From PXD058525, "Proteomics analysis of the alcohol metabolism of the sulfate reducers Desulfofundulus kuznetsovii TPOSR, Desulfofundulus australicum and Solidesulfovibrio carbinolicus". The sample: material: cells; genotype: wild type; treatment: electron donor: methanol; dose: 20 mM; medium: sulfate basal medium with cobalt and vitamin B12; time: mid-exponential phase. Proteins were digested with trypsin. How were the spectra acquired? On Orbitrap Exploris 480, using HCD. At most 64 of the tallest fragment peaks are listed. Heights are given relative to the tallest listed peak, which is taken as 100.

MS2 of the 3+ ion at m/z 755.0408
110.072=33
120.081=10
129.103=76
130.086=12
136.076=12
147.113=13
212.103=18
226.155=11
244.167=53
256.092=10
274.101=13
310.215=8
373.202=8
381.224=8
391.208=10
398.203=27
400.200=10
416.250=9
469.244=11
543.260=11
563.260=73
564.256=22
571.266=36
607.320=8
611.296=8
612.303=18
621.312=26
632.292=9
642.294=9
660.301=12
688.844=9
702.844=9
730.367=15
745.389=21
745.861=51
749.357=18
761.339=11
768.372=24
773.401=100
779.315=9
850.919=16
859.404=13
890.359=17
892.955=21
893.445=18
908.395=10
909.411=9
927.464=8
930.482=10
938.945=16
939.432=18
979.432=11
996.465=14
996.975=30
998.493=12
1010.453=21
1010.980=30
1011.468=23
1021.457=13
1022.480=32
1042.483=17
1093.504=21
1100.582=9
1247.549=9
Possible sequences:
- AYRGDPLPGDKAYEFAMHPK	99%
Elemental formula: C103H151N27O29S
Calculated monoisotopic mass: 2262.0892 Da
Precursor mass error: +5.0 ppm
Intensity explained: 59%
Bonds covered: 13 of 19
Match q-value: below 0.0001
Precursor neutral mass: 2262.101 Da
Order not fixed by the main ion series: A1-R3, G4-D5, P8-G9, F15-M17
Marked peaks:
* 773.401 = b7
* 129.103 = y1-H2O
* 563.260 = b5
* 244.167 = y2
* 745.861 = y13^2
* 110.072 = immonium H
* 1022.480 = y8
* 398.203 = internal PGDK
* 621.312 = b12^2
* 1010.453 = b18^2
* 1093.504 = y9
* 612.303 = b12-H2O^2
* 749.357 = prec-NH3^3
* 1042.483 = b10
* 850.919 = y15^2
* 730.367 = y6
* 147.113 = y1
* 859.404 = y7
* 136.076 = immonium Y
* 130.086 = y1-NH3
* 660.301 = b6
* 226.155 = y2-H2O
* 391.208 = b3
* 120.081 = immonium F
* 702.844 = b13^2
* 642.294 = b6-H2O
* 611.296 = y10^2
* 373.202 = b3-H2O
* 927.464 = b9
* 381.224 = y3